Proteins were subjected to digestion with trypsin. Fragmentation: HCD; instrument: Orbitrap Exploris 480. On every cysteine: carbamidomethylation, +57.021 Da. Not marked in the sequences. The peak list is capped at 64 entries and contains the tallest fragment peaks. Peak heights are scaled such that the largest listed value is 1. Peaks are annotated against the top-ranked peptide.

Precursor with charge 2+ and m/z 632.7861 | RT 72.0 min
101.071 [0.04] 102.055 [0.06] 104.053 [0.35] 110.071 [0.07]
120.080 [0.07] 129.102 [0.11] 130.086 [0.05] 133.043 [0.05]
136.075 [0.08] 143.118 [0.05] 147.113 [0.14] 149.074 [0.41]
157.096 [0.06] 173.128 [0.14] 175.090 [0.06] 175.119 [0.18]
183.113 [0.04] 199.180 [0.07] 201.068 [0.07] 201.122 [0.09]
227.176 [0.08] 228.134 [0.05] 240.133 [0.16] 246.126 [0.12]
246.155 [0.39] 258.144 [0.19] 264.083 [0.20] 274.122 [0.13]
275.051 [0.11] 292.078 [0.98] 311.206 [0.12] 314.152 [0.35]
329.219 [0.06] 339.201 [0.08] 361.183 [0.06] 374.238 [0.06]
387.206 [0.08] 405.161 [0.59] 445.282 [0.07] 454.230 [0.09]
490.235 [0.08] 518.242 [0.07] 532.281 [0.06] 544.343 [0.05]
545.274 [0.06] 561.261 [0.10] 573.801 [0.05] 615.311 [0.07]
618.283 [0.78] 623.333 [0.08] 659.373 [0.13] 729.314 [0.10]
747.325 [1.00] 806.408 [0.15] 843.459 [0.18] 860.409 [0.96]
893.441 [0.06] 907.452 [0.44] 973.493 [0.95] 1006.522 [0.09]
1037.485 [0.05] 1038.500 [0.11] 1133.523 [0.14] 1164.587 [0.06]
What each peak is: y7 at 747.325 | b2 at 292.078 | y8 at 860.409 | y9 at 973.493 | y6 at 618.283 | b3 at 405.161 | y2 at 246.155 | M immonium at 104.053 | a2 at 264.083 | y1 at 175.119 | y10 at 1133.523 | CL internal at 274.122 | CL-CO internal at 246.126 | y5 at 561.261 | y7-H2O at 729.314 | CLL internal at 387.206 | LL internal at 227.176 | b4 at 518.242 | LL-CO internal at 199.180 | y3 at 361.183 | E immonium at 102.055 | C(cam) immonium at 133.043
Rank 1: MCLLEGAEDAR [0.99]
Theoretical neutral mass: 1263.5588 Da
Mass error: -0.9 ppm
Backbone bonds with an ion: 9 of 10
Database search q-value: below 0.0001
From protein: O-succinylhomoserine sulfhydrylase (metZ, Q1MLV5)
Location: 70-80
Protein's organism: Rhizobium johnstonii
Neutral mass: 1263.558 Da
Stretches of unproven order: A7-E8